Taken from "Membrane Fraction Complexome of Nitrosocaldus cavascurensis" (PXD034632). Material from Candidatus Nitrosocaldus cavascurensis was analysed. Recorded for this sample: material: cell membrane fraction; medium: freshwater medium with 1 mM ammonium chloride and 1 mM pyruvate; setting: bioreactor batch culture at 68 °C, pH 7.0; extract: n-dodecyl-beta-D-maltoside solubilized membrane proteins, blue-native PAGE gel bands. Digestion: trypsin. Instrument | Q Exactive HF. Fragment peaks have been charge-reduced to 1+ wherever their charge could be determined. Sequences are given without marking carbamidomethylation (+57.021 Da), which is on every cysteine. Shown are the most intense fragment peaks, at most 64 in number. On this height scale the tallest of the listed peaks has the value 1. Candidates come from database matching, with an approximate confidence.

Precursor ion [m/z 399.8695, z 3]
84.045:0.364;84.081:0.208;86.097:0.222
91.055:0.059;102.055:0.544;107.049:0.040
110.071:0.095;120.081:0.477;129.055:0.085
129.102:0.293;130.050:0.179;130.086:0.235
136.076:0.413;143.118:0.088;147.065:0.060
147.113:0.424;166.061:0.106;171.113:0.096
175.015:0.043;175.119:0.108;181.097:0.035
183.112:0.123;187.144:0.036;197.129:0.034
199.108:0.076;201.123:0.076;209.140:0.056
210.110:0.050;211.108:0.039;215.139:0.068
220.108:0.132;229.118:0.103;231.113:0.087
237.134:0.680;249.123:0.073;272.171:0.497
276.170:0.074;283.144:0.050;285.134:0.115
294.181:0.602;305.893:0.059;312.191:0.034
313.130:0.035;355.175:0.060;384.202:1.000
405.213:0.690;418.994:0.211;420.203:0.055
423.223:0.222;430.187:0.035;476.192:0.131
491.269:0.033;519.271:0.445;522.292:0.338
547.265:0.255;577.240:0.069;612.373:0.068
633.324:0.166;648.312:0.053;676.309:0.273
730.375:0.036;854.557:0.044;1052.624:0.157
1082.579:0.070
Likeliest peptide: VHFYEVEFK
Estimated confidence: very strong, 99%
Mods: none; Chemical formula: C59H80N12O15; Calculated monoisotopic mass: 1196.5866 Da; Precursor error: +0.1 ppm; Share of listed intensity explained: 71%; Cleavages seen: 7 of 8; Stretches of unproven order: V1-H2
Fragment matches:
84.05  E-H2O immonium
84.08  K-NH3 immonium
102.06  E immonium
110.07  H immonium
120.08  F immonium
129.10  y1-H2O
130.09  y1-NH3
136.08  Y immonium
147.11  y1
201.12  EV-CO internal
209.14  a2
211.11  EV-H2O internal
229.12  EV internal
237.13  b2
276.17  y2-H2O
285.13  HF internal
294.18  y2
384.20  b3
405.21  y3-H2O
423.22  y3
519.27  a4
522.29  y4
547.27  b4
577.24  HFYE internal
633.32  y5-H2O
648.31  a5
676.31  b5